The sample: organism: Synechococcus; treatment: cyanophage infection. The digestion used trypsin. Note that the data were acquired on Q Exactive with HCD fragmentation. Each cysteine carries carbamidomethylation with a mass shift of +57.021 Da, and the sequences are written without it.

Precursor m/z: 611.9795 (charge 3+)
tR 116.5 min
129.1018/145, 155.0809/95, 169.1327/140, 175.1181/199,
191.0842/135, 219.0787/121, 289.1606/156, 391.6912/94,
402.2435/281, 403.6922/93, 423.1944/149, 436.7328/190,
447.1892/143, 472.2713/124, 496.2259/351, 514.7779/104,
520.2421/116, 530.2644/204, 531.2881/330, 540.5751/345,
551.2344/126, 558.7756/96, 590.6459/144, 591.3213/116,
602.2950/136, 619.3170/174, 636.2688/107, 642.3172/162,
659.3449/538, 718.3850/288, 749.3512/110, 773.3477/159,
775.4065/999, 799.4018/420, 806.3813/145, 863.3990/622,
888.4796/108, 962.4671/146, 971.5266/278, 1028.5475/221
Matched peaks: 155.08 is internal-GP | 175.12 is y1 | 289.16 is y2 | 402.24 is y3 | 403.69 is y6++ | 423.19 is b4 | 436.73 is b9++ | 514.78 is b11++ | 530.26 is y9++ | 531.29 is y4 | 558.78 is y10++ | 590.65 is p-CH4SO+++ | 591.32 is a6 | 619.32 is b6 | 642.32 is y5-NH3 | 659.34 is y5 | 718.39 is b7 | 775.41 is b8 | 799.40 is y7-CH4SO | 806.38 is y6 | 863.40 is y7 | 962.47 is y8 | 971.53 is b10 | 1028.55 is b11
Peptide matches:
* LGDHPVVGPVGM[Oxidation]QELNR, very high, 99%
Theoretical neutral mass: 1832.9203 Da
Precursor mass error: -2.0 ppm
Share of listed intensity explained: 71%
Precursor neutral mass: 1832.917 Da
Residues whose order the peaks leave open: L1-H4, P5-V6